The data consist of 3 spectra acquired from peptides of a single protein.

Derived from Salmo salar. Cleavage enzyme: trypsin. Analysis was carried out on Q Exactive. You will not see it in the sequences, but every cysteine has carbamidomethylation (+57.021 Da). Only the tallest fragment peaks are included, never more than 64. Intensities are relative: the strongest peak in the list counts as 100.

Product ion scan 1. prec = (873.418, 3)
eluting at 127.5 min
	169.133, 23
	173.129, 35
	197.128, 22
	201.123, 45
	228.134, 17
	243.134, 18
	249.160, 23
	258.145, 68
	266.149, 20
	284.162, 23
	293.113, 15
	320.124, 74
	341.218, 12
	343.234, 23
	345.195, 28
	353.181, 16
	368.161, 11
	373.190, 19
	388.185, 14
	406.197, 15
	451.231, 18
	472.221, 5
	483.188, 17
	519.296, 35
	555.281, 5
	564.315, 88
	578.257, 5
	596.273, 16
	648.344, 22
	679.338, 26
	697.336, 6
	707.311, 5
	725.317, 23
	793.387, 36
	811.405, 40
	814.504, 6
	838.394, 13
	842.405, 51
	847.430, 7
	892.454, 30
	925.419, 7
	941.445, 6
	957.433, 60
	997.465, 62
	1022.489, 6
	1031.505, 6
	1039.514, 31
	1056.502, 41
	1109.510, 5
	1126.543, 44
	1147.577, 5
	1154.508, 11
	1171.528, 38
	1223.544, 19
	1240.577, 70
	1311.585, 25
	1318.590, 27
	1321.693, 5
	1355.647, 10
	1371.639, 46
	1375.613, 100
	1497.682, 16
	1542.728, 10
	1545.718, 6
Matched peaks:
- y4, 519.296
- y5, 648.344
- y6, 811.405
- y6++, 406.197
- y8, 997.465
- y11, 1311.585
- y13, 1497.682
- b3, 320.124
- b4, 483.188
- b5, 596.273
- b6, 725.317
- b7, 838.394
- b8, 925.419
- b9, 1022.489
- y6-H2O, 793.387
- y10-NH3, 1223.544
- b5-H2O, 578.257
- b6-H2O, 707.311
- internal SVA, 258.145
- internal SPV-H2O, 266.149
- internal SPV, 284.162
- internal GFY, 368.161
- internal CVI, 373.190
Proposed sequence: DGFYLEISPVSVANEGEYECVIK, confident

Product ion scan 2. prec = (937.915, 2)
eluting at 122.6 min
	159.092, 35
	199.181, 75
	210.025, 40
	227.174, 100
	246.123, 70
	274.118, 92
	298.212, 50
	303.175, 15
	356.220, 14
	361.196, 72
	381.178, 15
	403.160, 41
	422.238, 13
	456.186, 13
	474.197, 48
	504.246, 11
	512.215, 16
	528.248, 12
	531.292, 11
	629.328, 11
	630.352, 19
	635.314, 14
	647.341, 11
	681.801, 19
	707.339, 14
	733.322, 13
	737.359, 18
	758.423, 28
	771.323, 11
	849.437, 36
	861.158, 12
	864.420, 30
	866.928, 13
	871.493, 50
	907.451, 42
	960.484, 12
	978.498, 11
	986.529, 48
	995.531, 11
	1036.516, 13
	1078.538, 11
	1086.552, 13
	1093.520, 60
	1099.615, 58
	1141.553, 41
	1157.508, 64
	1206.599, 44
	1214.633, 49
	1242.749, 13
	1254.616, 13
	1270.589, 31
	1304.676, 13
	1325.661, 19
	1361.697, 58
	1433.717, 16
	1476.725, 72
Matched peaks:
- y3, 381.178
- y4, 528.248
- y6, 771.323
- y10, 1157.508
- y11, 1270.589
- b2, 274.118
- b3, 403.160
- b4, 474.197
- y8-CH4SO, 907.451
- y11-CH4SO, 1206.599
- b4-H2O, 456.186
- a2, 246.123
- internal LNEF, 504.246
- immonium W, 159.092
Proposed sequence: SWEAMLGESLNEFSM(ox)K, confident

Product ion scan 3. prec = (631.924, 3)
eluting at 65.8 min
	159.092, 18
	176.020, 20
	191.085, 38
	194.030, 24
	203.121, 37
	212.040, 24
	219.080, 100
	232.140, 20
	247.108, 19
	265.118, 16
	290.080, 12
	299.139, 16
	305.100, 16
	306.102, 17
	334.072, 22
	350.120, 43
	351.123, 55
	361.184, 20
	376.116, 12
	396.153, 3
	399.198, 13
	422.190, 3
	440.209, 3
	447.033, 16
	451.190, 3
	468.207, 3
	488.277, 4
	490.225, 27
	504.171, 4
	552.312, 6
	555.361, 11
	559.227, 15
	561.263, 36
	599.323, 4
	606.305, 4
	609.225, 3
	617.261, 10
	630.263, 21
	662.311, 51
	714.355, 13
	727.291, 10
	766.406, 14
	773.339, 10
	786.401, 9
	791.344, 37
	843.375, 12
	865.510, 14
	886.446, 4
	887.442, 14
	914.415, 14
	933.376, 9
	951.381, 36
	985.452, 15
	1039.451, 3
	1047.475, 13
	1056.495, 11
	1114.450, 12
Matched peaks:
- y2, 232.140
- y3, 361.184
- y4, 490.225
- y5, 561.263
- y6, 662.311
- y7, 791.344
- y8, 951.381
- y9, 1114.450
- b3, 376.116
- b5, 504.171
- b6, 617.261
- y7-H2O, 773.339
- y8-H2O, 933.376
Proposed sequence: MEDAGIYYCETAEEGR, confident

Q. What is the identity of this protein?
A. Plasma protease C1 inhibitor isoform X1 (LOC106609962, A0ABM3F5N5).

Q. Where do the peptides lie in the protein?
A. DGFYLEISPVSVANEGEYECVIK (76-98), MEDAGIYYCETAEEGR (193-208), SWEAMLGESLNEFSMK (248-263).

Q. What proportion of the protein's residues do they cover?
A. 55 of the 612 residues, or 9%.